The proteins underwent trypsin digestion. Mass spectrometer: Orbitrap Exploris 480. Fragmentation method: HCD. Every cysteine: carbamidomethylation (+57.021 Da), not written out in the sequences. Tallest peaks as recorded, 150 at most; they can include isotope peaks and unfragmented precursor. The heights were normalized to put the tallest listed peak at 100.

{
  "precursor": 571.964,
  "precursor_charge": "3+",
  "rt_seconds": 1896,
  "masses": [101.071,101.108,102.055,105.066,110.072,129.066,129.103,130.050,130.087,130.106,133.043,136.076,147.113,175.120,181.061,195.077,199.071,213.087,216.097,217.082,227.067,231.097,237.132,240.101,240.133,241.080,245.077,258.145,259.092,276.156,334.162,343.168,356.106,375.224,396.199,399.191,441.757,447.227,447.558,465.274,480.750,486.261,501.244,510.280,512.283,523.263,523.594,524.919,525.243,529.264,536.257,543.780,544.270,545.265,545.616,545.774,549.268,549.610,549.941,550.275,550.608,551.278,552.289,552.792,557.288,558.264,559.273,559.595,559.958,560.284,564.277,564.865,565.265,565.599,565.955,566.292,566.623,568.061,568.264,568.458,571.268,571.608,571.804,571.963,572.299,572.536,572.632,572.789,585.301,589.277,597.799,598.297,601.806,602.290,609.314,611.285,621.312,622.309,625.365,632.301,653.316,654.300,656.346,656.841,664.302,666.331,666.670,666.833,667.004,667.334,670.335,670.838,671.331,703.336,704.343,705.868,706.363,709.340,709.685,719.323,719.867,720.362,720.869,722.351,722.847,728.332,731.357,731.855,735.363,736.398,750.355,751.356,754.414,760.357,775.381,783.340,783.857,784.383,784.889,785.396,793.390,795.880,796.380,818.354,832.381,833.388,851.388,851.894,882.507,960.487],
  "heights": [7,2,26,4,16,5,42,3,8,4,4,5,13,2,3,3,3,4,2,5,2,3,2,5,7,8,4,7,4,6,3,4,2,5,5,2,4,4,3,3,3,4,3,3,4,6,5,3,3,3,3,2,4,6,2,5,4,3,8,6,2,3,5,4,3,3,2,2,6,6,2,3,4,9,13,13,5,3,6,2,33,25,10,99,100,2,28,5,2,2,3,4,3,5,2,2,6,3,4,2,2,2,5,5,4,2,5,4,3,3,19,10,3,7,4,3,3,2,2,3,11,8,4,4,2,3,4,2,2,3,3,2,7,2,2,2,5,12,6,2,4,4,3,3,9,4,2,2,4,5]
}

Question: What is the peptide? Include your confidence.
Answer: RENTTTEKEIHVEK
Match probability: 0.99

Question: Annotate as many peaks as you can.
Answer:
| m/z | ion |
|---|---|
| 101.108 | imm(K) |
| 102.055 | imm(E) |
| 110.072 | imm(H) |
| 129.103 | y1-H2O+ |
| 130.087 | y1-NH3+ |
| 130.106 | y1-H2O+ M+1 |
| 147.113 | y1+ |
| 258.145 | y2-H2O+ |
| 276.156 | y2+ |
| 343.168 | b6-H2O++ |
| 375.224 | y3+ |
| 441.757 | y7++ |
| 501.244 | b4+ |
| 512.283 | y4+ |
| 536.257 | b9-H2O++ |
| 545.265 | b9++ |
| 571.963 | prec+++ |
| 572.299 | prec+++ M+1 |
| 572.632 | prec+++ M+2 |
| 601.806 | b10++ |
| 602.290 | b5+ |
| 625.365 | y5+ |
| 670.335 | b11++ |
| 670.838 | b11++ M+1 |
| 703.336 | b6+ |
| 704.343 | b6+ M+1 |
| 705.868 | y12-H2O++ |
| 719.867 | b12++ |
| 720.362 | b12++ M+1 |
| 720.869 | b12++ M+2 |
| 736.398 | y6-H2O+ |
| 754.414 | y6+ |
| 775.381 | b13-H2O++ |
| 784.383 | b13++ |
| 784.889 | b13++ M+1 |
| 785.396 | b13++ M+2 |
| 832.381 | b7+ |
| 833.388 | b7+ M+1 |
| 882.507 | y7+ |

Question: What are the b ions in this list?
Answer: b4, b5, b6, b7, b9, b10, b11, b12 and b13.

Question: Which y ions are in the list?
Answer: y1, y2, y3, y4, y5, y6 and y7.